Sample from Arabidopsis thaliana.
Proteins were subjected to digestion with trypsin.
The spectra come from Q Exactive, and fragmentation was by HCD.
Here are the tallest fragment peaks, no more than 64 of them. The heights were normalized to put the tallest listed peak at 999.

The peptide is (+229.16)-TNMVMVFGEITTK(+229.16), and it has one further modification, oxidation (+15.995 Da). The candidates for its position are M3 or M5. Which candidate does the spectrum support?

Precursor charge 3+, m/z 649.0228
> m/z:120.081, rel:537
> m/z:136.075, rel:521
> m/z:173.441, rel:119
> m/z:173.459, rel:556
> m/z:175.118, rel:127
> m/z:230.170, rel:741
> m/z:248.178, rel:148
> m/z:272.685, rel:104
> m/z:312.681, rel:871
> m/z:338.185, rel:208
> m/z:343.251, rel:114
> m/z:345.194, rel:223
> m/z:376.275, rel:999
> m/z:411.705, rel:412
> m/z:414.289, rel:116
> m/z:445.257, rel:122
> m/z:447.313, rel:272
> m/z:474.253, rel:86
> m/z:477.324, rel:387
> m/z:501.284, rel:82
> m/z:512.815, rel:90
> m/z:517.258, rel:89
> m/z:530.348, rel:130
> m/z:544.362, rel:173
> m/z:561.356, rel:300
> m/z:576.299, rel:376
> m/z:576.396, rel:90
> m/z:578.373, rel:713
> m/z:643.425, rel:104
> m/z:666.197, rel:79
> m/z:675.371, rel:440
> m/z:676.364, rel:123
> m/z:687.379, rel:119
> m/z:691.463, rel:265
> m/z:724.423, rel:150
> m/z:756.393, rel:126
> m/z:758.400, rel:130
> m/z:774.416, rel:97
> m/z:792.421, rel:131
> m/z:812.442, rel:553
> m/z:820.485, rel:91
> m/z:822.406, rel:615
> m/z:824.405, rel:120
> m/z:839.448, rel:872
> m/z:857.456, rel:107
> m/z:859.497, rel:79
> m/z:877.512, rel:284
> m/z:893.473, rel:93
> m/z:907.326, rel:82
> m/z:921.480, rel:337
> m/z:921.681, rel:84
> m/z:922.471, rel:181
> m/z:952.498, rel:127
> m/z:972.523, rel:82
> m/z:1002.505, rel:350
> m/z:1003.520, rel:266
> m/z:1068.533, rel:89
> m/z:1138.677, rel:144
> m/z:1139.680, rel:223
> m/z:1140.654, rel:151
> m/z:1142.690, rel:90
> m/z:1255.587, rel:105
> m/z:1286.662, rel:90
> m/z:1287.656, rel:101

The evidence from b3 at 576.299 and b4 at 675.371 fits M5 and not M3. The answer is M5, corresponding to (+229.16)-TNMVM(+15.99)VFGEITTK(+229.16).

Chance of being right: 99%
What each peak is:
376.275: y1
477.324: y2
578.373: y3
691.463: y4
820.485: y5
877.512: y6
445.257: b2
576.299: b3
675.371: b4
822.406: b5
921.480: b6
1068.533: b7
859.497: y6-H2O
893.473: a6
120.081: immonium F
230.170: cleaved tag